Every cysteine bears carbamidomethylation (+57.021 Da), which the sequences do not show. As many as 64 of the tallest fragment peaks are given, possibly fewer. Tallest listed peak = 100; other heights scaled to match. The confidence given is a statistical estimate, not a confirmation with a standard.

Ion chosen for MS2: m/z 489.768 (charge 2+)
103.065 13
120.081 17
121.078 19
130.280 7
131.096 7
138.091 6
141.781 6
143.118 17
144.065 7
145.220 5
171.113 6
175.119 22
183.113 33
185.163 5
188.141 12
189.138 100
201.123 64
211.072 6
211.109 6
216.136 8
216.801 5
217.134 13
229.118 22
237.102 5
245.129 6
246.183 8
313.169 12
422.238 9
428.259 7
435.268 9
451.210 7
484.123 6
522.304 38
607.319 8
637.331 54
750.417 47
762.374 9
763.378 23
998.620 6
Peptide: EVLDSFLR
Chance of being right: 0.99
Lower-ranked matches: none close
Chemical formula: C44H71N11O14
Bonds covered: 5 of 7
Stretches of unproven order: E1-V2, F6-L7
Marked peaks: 201.123 -> a2; 637.331 -> y5; 750.417 -> y6; 522.304 -> y4; 175.119 -> y1; 229.118 -> b2; 120.081 -> F immonium; 435.268 -> y3; 211.109 -> b2-H2O

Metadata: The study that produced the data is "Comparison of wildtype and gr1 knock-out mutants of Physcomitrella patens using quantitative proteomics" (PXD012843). Organism(s): Physcomitrium patens. Digestion enzyme: trypsin. Instrument and fragmentation method: Q Exactive, HCD.